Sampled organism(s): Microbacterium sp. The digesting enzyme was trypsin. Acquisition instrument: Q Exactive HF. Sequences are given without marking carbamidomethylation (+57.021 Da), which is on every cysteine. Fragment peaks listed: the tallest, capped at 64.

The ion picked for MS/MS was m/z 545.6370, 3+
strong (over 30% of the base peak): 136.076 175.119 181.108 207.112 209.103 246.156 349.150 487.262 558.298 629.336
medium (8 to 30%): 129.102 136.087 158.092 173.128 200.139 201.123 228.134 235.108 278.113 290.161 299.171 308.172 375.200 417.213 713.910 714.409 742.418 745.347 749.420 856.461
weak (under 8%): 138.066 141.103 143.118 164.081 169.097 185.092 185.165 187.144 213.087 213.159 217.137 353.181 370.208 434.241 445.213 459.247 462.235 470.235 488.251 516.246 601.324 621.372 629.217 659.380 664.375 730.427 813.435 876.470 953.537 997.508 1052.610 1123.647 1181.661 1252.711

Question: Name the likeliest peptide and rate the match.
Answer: HAVSLILRPASDEAR (0.99)

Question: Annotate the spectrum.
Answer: 158.092 (y1-NH3), 175.119 (y1), 181.108 (a2), 209.103 (b2), 246.156 (y2), 290.161 (b3-H2O), 308.172 (b3), 375.200 (y3), 621.372 (b6), 664.375 (y12++), 713.910 (y13++), 714.409 (y13++ 13C), 745.347 (y7), 749.420 (y14++), 997.508 (y9-NH3)
Another precursor seems to contribute: AYNLAAPASGR, 2+, precursor 545.79. Ions: 235.108 (b2), 349.150 (b3), 462.235 (b4), 487.262 (y5), 558.298 (y6), 629.336 (y7), 742.418 (y8), 856.461 (y9)